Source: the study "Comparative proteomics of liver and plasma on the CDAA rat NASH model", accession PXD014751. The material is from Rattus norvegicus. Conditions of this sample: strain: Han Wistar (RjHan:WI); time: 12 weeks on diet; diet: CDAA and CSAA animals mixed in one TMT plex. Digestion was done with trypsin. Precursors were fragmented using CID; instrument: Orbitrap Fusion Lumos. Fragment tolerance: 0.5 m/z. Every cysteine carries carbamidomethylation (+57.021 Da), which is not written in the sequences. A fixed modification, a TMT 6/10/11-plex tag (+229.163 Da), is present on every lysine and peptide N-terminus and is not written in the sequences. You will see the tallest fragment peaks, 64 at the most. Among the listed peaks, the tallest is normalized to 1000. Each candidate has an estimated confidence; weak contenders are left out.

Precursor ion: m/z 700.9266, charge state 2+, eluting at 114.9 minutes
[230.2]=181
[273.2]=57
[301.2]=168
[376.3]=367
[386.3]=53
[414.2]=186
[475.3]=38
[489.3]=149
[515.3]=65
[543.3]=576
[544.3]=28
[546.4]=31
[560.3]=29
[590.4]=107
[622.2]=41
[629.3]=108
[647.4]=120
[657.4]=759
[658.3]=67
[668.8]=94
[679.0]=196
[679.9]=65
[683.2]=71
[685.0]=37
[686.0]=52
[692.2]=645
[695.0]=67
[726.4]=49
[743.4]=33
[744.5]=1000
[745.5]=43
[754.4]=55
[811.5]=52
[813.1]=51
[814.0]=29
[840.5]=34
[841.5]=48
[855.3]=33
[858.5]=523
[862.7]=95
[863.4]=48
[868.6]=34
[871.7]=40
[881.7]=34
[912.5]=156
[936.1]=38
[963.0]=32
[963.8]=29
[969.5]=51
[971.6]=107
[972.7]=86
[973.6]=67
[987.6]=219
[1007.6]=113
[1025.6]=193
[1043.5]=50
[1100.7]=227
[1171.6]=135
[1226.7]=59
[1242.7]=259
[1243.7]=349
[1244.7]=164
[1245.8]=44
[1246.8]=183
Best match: ALENPGTIK [near certain]
Modifications: only the fixed ones | Chemical formula: C57[13C]8H111N13[15N]2O18 | Calculated monoisotopic mass: 1399.8441 Da | Mass error: -3.9 ppm | Bonds covered: 8 of 8 | Cleavage: one end was not made by the enzyme
Peak assignments: 376.3 is y1; 489.3 is y2; 590.4 is y3; 647.4 is y4; 744.5 is y5; 858.5 is y6; 987.6 is y7; 1100.7 is y8; 301.2 is b1; 414.2 is b2; 543.3 is b3; 657.4 is b4; 754.4 is b5; 811.5 is b6; 912.5 is b7; 1025.6 is b8; 840.5 is y6-H2O; 841.5 is y6-NH3; 969.5 is y7-H2O; 1007.6 is b8-H2O; 273.2 is a1; 386.3 is a2; 515.3 is a3; 692.2 is precursor-H2O²⁺; 544.3 is b3 iso1; 658.3 is b4 iso1; 745.5 is y5 iso1